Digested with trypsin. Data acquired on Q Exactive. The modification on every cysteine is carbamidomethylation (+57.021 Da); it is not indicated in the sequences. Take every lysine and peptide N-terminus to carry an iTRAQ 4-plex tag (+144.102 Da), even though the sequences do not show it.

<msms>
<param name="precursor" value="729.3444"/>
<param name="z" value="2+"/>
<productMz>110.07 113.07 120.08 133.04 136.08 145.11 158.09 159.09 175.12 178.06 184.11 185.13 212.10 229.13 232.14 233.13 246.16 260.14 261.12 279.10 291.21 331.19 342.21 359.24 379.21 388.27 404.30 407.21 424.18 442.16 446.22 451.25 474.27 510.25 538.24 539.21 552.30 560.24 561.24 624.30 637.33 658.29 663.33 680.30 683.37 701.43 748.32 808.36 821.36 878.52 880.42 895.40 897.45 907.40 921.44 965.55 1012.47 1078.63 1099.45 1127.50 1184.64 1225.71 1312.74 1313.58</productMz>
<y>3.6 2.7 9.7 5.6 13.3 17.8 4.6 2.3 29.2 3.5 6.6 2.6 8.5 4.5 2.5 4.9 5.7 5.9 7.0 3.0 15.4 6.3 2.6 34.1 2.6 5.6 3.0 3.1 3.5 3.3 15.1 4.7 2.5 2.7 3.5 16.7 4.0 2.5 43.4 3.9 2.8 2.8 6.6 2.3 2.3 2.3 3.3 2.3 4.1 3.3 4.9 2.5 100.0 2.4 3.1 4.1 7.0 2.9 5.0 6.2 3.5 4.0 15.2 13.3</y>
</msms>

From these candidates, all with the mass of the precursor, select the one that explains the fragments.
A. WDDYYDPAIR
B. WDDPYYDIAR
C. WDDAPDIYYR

The answer is B, WDDPYYDIAR.

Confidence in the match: secure
Peak identities:
136.08  imm Y
145.11  cleaved tag
158.09  y1-NH3
159.09  imm W
175.12  y1
185.13  int(IA)
229.13  y2-NH3
233.13  int(PY-CO)
246.16  y2
261.12  int(PY)
279.10  int(YD)
331.19  b1
342.21  y3-NH3
359.24  y3
424.18  int(PYY)
442.16  int(YYD)
446.22  b2
474.27  y4
539.21  int(DPYY)
561.24  b3
637.33  y5
658.29  b4
821.36  b5
880.42  y7-NH3
897.45  y7
1012.47  y8
1099.45  b7
1127.50  y9